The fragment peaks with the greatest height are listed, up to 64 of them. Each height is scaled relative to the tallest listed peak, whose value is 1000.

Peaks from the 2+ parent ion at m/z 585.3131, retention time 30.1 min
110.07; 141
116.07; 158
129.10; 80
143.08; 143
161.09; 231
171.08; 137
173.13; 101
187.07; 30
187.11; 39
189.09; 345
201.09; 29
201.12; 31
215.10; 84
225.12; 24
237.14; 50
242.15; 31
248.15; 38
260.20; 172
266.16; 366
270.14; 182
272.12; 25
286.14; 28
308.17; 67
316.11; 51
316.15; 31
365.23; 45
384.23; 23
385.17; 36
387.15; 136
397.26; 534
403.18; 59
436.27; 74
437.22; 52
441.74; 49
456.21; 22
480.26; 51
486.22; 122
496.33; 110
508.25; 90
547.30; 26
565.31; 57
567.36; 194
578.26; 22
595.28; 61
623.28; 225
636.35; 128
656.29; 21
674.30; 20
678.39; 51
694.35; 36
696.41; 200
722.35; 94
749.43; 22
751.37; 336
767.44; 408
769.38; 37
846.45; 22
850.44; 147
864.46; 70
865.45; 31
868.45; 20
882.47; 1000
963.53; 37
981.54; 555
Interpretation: STVDAEAVHKL
Estimated confidence: 0.99
Modifications: none; Theoretical neutral mass: 1168.6088 Da; Precursor error: +2.4 ppm; Explained intensity: 75%; Bonds covered: 8 of 10; Measured neutral mass: 1168.612 Da
Assigned peaks:
882.47 → y8
981.54 → y9
397.26 → y3
767.44 → y7
266.16 → internal HK
189.09 → b2
161.09 → a2
696.41 → y6
567.36 → y5
270.14 → b3-H2O
260.20 → y2
110.07 → imm(H)
171.08 → b2-H2O
387.15 → internal DAEA
496.33 → y4
173.13 → internal TV-CO
215.10 → internal VD
436.27 → internal AVHK
864.46 → y8-H2O
308.17 → internal AVH
403.18 → b4
437.22 → internal EAVH
316.11 → internal DAE
678.39 → y6-H2O
237.14 → internal VH
441.74 → y8++
365.23 → internal VHK
187.11 → internal VD-CO
963.53 → y9-H2O
385.17 → b4-H2O
201.12 → internal TV
865.45 → y8-NH3
316.15 → internal TVD
187.07 → internal DA
201.09 → internal AE
286.14 → internal VDA
272.12 → internal AEA
384.23 → y7++
749.43 → y7-H2O
456.21 → b5-H2O
656.29 → b7-H2O
674.30 → b7

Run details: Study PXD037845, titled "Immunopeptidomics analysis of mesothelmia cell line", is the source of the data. This sample is of Homo sapiens origin. Protease treatment was omitted before the peptides were measured. Mass spectrometer: Orbitrap Fusion.